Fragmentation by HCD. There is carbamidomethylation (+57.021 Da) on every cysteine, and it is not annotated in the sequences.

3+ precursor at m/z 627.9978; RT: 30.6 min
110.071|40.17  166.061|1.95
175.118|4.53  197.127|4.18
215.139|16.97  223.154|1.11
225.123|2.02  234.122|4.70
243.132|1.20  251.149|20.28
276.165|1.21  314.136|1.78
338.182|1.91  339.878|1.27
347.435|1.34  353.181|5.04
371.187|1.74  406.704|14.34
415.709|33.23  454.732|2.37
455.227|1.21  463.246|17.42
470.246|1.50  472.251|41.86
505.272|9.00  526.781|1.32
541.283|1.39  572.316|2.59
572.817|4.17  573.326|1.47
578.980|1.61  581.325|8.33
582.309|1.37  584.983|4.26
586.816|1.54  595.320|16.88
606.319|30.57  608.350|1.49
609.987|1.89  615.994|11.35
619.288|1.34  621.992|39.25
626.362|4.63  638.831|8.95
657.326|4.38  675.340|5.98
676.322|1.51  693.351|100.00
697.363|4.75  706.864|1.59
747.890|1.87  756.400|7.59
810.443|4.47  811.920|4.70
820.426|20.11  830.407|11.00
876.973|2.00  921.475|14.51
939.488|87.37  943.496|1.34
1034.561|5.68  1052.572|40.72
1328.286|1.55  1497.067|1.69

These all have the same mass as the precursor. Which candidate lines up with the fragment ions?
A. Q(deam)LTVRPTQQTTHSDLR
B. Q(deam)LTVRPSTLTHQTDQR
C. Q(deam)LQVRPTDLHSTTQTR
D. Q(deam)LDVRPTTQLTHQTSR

C - Q(deam)LQVRPTDLHSTTQTR.

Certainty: confident
Marked peaks:
110.071  Imm-H
175.118  y1+
215.139  a2+
223.154  int. LH-CO
225.123  b2-H2O+
243.132  b2+
251.149  int. LH
276.165  y2+
314.136  int. PTD
338.182  int. LHS
353.181  b3-H2O+
371.187  b3+
406.704  y7-H2O++
415.709  y7++
463.246  y8-H2O++
470.246  b8++
472.251  y8++
505.272  y4+
526.781  b9++
584.983  y15+++
595.320  b10++
606.319  y5+
608.350  b5-H2O+
621.992  parent-H2O+++
626.362  b5+
638.831  b11++
675.340  y6-H2O+
676.322  y6-NH3+
693.351  y6+
706.864  y12++
747.890  y13-NH3++
756.400  y13++
811.920  y14-NH3++
820.426  y14++
830.407  y7+
876.973  y15++
921.475  b8-H2O+
939.488  b8+
943.496  y8+
1034.561  b9-H2O+
1052.572  b9+